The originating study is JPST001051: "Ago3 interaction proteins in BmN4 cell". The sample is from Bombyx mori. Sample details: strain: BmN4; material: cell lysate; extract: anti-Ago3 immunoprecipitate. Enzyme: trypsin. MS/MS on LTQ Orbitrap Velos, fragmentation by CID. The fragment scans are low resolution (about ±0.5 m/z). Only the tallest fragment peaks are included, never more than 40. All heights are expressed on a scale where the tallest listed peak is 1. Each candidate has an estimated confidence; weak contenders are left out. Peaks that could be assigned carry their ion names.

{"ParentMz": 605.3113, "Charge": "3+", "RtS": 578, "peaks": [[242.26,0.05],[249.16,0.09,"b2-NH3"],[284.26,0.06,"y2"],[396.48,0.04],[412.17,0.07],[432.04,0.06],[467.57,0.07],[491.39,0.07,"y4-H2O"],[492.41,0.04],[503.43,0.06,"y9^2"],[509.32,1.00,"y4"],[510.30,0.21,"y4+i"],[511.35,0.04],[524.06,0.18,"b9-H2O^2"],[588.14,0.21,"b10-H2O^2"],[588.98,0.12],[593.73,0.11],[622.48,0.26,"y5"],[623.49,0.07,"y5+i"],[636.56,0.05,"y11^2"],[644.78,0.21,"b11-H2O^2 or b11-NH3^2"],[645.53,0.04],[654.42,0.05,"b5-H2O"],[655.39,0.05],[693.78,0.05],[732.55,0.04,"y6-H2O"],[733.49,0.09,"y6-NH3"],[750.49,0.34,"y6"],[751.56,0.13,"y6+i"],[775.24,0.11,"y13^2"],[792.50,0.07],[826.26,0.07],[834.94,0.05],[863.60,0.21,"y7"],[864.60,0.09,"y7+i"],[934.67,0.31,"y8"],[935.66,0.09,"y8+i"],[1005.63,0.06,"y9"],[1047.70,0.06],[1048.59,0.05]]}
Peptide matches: {"QHYNEHAAIQIPQHK": "almost certain, 99%"}
Calculated monoisotopic mass: 1812.9020 Da; Intensity explained: 80%; Order not fixed by the main ion series: Q1-H2, Y3-N4, E5-H6, P12-Q13, H14-K15